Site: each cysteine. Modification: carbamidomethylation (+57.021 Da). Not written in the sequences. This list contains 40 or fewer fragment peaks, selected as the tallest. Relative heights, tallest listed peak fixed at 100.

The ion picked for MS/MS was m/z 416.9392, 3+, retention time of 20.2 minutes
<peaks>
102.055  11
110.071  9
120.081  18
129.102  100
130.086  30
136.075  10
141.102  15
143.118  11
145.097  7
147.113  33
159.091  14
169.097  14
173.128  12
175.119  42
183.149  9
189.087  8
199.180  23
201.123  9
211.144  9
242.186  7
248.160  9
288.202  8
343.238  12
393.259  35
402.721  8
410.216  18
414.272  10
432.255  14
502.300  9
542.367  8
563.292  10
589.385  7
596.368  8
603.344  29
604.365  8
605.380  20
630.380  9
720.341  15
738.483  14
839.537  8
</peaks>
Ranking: {"APLKTPVKAPVK": "confident"}
Mods: none | Molecular formula: C59H105N15O14 | Explained intensity: 44% | Protein: Uncharacterized protein (100117990, A0A7M7HCH8) | Position in protein: 200-211 | Taxon: Nasonia vitripennis | Stretches of unproven order: L3-K4, P6-V7, P10-V11
Annotation:
<peaks>
102.055  11 "unassigned"
110.071  9 "unassigned"
120.081  18 "unassigned"
129.102  100 "y1-H2O"
130.086  30 "y1-NH3"
136.075  10 "unassigned"
141.102  15 "a2"
143.118  11 "unassigned"
145.097  7 "unassigned"
147.113  33 "y1"
159.091  14 "unassigned"
169.097  14 "b2"
173.128  12 "unassigned"
175.119  42 "unassigned"
183.149  9 "unassigned"
189.087  8 "unassigned"
199.180  23 "unassigned"
201.123  9 "unassigned"
211.144  9 "unassigned"
242.186  7 "unassigned"
248.160  9 "unassigned"
288.202  8 "unassigned"
343.238  12 "y3"
393.259  35 "y11³⁺"
402.721  8 "unassigned"
410.216  18 "unassigned"
414.272  10 "y4"
432.255  14 "unassigned"
502.300  9 "unassigned"
542.367  8 "y5"
563.292  10 "unassigned"
589.385  7 "y11²⁺"
596.368  8 "unassigned"
603.344  29 "unassigned"
604.365  8 "unassigned"
605.380  20 "unassigned"
630.380  9 "unassigned"
720.341  15 "unassigned"
738.483  14 "y7"
839.537  8 "y8"
</peaks>

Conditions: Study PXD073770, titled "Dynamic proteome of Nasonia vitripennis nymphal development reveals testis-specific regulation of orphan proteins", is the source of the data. The sample derives from Nasonia vitripennis. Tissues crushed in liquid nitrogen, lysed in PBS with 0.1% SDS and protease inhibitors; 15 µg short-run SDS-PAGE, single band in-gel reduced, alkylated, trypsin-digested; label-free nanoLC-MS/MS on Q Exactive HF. Digestion: trypsin. The mass spectrometer was Q Exactive HF.